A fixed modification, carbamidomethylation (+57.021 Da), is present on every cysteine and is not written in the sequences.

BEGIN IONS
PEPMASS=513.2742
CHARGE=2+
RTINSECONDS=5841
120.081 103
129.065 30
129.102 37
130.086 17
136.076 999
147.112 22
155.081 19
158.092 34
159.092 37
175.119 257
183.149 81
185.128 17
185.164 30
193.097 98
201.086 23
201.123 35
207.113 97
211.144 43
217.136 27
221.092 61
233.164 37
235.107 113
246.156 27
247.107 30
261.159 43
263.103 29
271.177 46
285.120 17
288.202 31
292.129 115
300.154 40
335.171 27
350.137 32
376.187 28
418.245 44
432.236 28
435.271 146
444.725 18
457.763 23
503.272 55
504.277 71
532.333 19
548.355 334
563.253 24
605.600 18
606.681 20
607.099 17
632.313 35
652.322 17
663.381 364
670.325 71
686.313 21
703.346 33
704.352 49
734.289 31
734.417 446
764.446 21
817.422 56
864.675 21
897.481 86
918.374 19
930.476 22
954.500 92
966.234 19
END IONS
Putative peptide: QDYALFLR (prob. 0.80) / QYDALFLR (prob. 0.15)
Annotated peaks, assuming the first:
120.081,Imm-F
136.076,Imm-Y
158.092,y(1)-NH3
175.119,y(1)
185.128,AL internal
207.113,YA-CO internal
233.164,LF-CO internal
235.107,YA internal
261.159,LF internal
271.177,y(2)-NH3
288.202,y(2)
350.137,DYA internal
418.245,y(3)-NH3
435.271,y(3)
548.355,y(4)
897.481,y(7)

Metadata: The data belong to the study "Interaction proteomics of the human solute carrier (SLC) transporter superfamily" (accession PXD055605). The sample material stems from Homo sapiens. Experimental condition: strain: HEK 293 Jump In T-REx; material: cells; genotype: overexpression of strep-HA-tagged SLC15A3; treatment: doxycycline induction; dose: 1 µg/mL doxycycline; time: 24 h induction; medium: high-glucose DMEM with 10% FBS; extract: StrepTactin affinity purification. The digestion used trypsin. Fragmentation by HCD; spectra measured on Q Exactive.